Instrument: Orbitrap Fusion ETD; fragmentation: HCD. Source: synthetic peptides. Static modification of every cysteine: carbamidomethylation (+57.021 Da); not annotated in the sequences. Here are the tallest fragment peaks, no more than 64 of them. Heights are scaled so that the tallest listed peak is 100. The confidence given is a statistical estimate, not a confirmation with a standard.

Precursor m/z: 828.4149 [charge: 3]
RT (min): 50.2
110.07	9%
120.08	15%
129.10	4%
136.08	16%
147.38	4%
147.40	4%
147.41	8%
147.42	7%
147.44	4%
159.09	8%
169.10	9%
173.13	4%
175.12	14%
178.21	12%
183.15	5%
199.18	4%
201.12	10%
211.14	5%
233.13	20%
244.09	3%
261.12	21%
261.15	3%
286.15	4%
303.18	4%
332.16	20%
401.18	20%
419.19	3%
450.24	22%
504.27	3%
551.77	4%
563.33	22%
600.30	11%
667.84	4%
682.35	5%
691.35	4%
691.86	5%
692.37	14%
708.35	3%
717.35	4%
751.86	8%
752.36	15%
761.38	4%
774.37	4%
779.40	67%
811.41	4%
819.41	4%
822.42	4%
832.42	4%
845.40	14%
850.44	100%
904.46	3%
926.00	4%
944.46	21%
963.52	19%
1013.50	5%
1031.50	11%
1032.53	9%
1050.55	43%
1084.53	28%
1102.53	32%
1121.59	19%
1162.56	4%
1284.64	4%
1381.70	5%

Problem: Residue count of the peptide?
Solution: Residues: 22.

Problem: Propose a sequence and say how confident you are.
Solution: LSYLCHAVSAPYASLASELFQR - almost certain, 99%

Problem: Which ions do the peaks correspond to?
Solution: y1+ = 175.12, y2+ = 303.18, y3+ = 450.24, y4+ = 563.33, y5+ = 692.37, y6+ = 779.40, y7+ = 850.44, y8+ = 963.52, y9+ = 1050.55, y10+ = 1121.59, y11+ = 1284.64, y12+ = 1381.70, y12++ = 691.35, b2+ = 201.12, b6+ = 774.37, b7+ = 845.40, b8+ = 944.46, b9+ = 1031.50, b10+ = 1102.53, b10++ = 551.77, b11++ = 600.30, b13++ = 717.35, y2-NH3+ = 286.15, y6-H2O+ = 761.38, y7-H2O+ = 832.42, y9-H2O+ = 1032.53, y12-H2O++ = 682.35, y15-NH3++ = 811.41, b9-H2O+ = 1013.50, b10-H2O+ = 1084.53, b13-H2O++ = 708.35, b14-H2O++ = 751.86, a2+ = 173.13, parent-H2O+++ = 822.42, internal AP = 169.10, internal PY-CO = 233.13, internal PY = 261.12, internal APY = 332.16, internal SAPY = 419.19, imm. H = 110.07, imm. F = 120.08, imm. Y = 136.08, y12++ isotope = 691.86, b14-H2O++ isotope = 752.36

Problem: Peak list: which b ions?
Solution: b2, b6, b7, b8, b9, b10, b11 and b13.